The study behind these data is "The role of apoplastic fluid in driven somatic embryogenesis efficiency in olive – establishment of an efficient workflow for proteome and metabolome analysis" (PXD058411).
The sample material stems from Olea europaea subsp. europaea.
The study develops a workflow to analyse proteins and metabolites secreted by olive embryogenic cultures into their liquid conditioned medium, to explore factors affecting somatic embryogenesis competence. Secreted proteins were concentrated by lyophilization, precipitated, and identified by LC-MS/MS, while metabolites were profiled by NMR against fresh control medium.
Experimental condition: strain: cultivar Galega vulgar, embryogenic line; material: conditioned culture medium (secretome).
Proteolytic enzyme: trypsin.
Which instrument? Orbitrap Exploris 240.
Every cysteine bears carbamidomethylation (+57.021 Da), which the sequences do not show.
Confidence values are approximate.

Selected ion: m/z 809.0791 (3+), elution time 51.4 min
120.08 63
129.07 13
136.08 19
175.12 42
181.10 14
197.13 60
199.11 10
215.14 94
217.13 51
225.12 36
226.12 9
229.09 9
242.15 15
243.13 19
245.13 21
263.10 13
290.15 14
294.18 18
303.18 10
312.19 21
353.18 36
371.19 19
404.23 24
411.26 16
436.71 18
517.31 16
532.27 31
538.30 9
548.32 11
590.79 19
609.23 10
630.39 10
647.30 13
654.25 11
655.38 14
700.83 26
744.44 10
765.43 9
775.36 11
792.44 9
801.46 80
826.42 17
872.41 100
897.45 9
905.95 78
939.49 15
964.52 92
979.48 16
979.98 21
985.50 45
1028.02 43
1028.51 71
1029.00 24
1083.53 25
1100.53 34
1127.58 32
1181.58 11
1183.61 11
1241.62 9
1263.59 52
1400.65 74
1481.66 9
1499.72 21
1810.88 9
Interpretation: EIQPFPTLVHYDIPQDLEDR (secure, 99%)
Modifications: none; Calculated mass: 2424.1961 Da; Mass error: +8.0 ppm; Bonds covered: 15 of 19; Protein match: Beta-glucosidase 46-like (OLEA9_A071571, A0A8S0UYD8); Species: Olea europaea; Order not shown by the fragments: E1-I2, P6-L8, L17-E18
Fragment assignments: y(1) = 175.12, y(2) = 290.15, y(4) = 532.27, y(5) = 647.30, y(6) = 775.36, y(7) = 872.41, y(7)^2 = 436.71, y(8) = 985.50, y(9) = 1100.53, y(10) = 1263.59, y(11) = 1400.65, y(11)^2 = 700.83, y(12) = 1499.72, y(15) = 1810.88, y(15)^2 = 905.95, y(16)^2 = 979.48, y(17)^2 = 1028.02, b(2) = 243.13, b(3) = 371.19, y(15)-17^2 = 897.45, y(18)-17^2 = 1083.53, b(2)-18 = 225.12, b(3)-18 = 353.18, a(2) = 215.14, int. PT-18 = 181.10, int. PT = 199.11, int. PF-28 = 217.13, int. QP = 226.12, int. IQ = 242.15, int. PF = 245.13, int. PTL-18 = 294.18, int. PTL = 312.19, int. PTLV = 411.26, int. PTLVH = 548.32, int. PFPTLV = 655.38, imm(F) = 120.08, imm(Y) = 136.08, y(16)^2+i = 979.98, y(17)^2+i = 1028.51